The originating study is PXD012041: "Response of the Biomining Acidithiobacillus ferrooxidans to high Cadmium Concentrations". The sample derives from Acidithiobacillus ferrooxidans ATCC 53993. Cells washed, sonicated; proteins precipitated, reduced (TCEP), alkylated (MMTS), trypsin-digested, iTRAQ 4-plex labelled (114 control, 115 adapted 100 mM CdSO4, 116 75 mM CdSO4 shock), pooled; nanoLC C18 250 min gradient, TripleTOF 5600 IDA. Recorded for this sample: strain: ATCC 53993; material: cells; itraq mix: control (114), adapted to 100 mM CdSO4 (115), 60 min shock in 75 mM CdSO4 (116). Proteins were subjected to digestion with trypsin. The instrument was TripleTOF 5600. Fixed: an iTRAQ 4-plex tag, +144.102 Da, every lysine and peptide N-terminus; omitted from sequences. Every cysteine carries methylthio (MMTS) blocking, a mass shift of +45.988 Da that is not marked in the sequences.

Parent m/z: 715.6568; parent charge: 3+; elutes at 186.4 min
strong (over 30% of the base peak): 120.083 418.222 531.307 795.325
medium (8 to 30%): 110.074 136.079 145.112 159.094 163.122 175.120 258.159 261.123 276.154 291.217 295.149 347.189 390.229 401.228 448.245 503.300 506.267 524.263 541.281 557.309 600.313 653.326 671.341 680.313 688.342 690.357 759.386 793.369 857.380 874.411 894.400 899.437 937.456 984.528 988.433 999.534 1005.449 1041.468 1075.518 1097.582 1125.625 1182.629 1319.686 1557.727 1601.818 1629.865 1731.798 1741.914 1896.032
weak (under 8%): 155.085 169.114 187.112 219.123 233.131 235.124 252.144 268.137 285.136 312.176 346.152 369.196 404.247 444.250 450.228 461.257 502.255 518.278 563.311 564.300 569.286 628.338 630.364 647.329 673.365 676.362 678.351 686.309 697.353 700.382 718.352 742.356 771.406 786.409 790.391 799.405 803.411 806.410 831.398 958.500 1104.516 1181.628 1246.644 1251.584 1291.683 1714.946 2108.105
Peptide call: MAALCDVFVMDAFGTAHR
ID confidence: 0.99
Next best: none
Monoisotopic mass: 2143.9797 Da; Precursor error: -14.5 ppm; Share of listed intensity explained: 47%; Source protein: Phosphoglycerate kinase (pgk, B5ERJ0); Protein positions: 135-152; Species: Acidithiobacillus ferrooxidans
Peak identities: y1 at 175.12; y2 at 312.18; y5 at 541.28; y6 at 688.34; y7 at 759.39; y8 at 874.41; y9 at 1005.45; y10 at 1104.52; y11 at 1251.58; b1 at 276.15; b2 at 347.19; b3 at 418.22; b4 at 531.31; b5 at 680.31; b6 at 795.33; b7 at 894.40; b8 at 1041.47; y2-NH3 at 295.15; y5-NH3 at 524.26; y7-NH3 at 742.36; y8-NH3 at 857.38; y9-NH3 at 988.43; a3 at 390.23; imm. H at 110.07; imm. F at 120.08